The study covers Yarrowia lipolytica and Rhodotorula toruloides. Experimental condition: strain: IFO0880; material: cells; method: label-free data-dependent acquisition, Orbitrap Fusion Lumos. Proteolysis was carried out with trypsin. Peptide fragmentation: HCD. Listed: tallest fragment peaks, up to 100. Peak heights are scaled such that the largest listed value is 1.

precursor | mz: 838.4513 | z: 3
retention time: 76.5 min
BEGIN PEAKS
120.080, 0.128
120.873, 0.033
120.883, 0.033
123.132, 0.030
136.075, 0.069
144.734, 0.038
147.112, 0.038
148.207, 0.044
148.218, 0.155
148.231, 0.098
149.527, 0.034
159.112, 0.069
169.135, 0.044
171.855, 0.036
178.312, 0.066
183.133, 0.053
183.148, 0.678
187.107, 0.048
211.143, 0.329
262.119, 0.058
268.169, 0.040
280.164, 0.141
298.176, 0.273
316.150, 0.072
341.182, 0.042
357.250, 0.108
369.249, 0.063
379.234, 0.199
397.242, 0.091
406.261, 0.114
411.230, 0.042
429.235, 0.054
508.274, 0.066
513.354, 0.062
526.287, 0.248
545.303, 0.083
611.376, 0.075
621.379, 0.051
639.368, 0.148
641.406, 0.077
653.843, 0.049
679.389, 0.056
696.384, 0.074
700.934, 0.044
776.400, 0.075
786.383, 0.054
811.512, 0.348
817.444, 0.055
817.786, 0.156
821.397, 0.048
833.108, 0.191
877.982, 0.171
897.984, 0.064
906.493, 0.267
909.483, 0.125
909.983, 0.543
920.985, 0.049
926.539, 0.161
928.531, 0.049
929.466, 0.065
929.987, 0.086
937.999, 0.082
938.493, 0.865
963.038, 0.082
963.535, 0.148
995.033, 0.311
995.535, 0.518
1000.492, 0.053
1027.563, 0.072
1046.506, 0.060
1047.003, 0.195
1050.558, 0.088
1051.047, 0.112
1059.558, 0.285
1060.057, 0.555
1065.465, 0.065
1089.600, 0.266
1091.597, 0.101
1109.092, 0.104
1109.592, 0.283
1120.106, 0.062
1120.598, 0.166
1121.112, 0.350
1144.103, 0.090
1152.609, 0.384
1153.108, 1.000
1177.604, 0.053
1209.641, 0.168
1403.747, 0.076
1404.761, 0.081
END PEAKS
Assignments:
m/z 147.112: y1 +K
m/z 357.250: y3 +PL
m/z 513.354: y4 +R
m/z 641.406: y5 +Q
m/z 811.512: y7 +GI
m/z 406.261: y7++
m/z 926.539: y8 +D
m/z 1089.600: y9 +Y
m/z 545.303: y9++
m/z 1403.747: y12 +SNI
m/z 909.483: y16++
m/z 937.999: y17++ +G
m/z 211.143: b2 +PL
m/z 298.176: b3 +S
m/z 397.242: b4 +V
m/z 526.287: b5 +E
m/z 639.368: b6 +L
m/z 696.384: b7 +G
m/z 963.535: b10 +PGL
m/z 929.466: y17-NH3++
m/z 1050.558: y19-NH3++
m/z 280.164: b3-H2O
m/z 379.234: b4-H2O
m/z 508.274: b5-H2O
m/z 183.148: a2
m/z 369.249: a4
m/z 611.376: a6
m/z 316.150: internal SVE
m/z 429.235: internal LSVE
m/z 136.075: imm. Y
m/z 1404.761: y12 iso1
Proposed peptide: PLSVELGPGLM(+15.99)SNIYDGIQRPLK (confidence 0.95)
Modifications: oxidation on M11
Calculated mass: 2512.3359 Da
Mass error: -1.5 ppm
Explained intensity: 33%
Measured neutral mass: 2512.332 Da
Stretches of unproven order: P1-L2, P8-L10, S12-I14, G17-I18, P21-L22